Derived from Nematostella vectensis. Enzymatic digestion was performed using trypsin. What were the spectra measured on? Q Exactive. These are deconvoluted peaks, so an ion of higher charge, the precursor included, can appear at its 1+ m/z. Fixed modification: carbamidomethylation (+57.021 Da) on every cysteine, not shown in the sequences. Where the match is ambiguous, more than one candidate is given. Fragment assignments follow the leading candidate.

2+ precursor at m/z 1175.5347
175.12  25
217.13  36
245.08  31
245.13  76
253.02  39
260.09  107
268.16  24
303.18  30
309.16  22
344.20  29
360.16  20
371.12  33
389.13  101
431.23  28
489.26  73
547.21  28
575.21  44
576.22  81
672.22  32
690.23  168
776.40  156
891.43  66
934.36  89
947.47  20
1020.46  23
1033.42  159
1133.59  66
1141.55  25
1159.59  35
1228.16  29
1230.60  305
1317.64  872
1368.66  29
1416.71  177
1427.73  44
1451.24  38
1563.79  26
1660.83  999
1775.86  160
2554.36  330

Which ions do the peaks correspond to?
175.12 = y1 +R; 303.18 = y2 +Q; 489.26 = y3 +W; 776.40 = y6 +SSL; 891.43 = y7 +D; 1020.46 = y8 +E; 1230.60 = y10 +PI; 1317.64 = y11 +S; 1416.71 = y12 +V; 1563.79 = y13 +F; 1660.83 = y14 +P; 1775.86 = y15 +D; 260.09 = b3 +SGD; 389.13 = b4 +E; 575.21 = b5 +W; 690.23 = b6 +D; 934.36 = b8 +PF; 1033.42 = b9 +V; 371.12 = b4-H2O; 672.22 = b6-H2O; 547.21 = a5; 217.13 = internal-PF-CO; 245.08 = internal-DE; 245.13 = internal-PF; 344.20 = internal-PFV; 360.16 = internal-DPF; 431.23 = internal-PFVS

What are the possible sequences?
SGDEWDPFVSPIEDSSLWQR (0.99)